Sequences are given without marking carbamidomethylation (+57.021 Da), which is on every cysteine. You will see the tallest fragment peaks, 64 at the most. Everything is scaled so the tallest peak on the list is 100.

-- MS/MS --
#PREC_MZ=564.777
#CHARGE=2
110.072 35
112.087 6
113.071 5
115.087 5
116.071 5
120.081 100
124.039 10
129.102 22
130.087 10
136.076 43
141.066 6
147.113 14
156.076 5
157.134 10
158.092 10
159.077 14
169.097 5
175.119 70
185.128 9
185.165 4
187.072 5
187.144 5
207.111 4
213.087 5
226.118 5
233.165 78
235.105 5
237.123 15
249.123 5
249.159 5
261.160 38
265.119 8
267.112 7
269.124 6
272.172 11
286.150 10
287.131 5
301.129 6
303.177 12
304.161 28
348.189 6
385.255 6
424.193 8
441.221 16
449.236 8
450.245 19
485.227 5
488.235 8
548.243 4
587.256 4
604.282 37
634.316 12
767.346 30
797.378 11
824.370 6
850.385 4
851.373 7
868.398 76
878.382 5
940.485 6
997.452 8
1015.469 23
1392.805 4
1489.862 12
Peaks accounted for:
175.119 → y1+
304.161 → y2+
441.221 → y3+
604.282 → y4+
767.346 → y5+
868.398 → y6+
1015.469 → y7+
261.160 → b2+
158.092 → y1-NH3+
286.150 → y2-H2O+
287.131 → y2-NH3+
424.193 → y3-NH3+
587.256 → y4-NH3+
850.385 → y6-H2O+
851.373 → y6-NH3+
997.452 → y7-H2O+
233.165 → a2+
237.123 → int(TY-CO)
249.123 → int(FT)
265.119 → int(TY)
301.129 → int(YH)
110.072 → immonium H
112.087 → immonium R-NH3
120.081 → immonium F
136.076 → immonium Y
Top candidate: LFTYYHER
Confidence: almost certain
PTMs: none | Calculated mass: 1127.5400 Da | Cleavages seen: 7 of 7 | Measured neutral mass: 1127.539 Da

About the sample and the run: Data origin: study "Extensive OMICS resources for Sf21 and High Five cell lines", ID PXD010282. The study covers Spodoptera frugiperda and Trichoplusia ni. Enzymatic digestion was performed using trypsin. These are deconvoluted peaks, so an ion of higher charge, the precursor included, can appear at its 1+ m/z.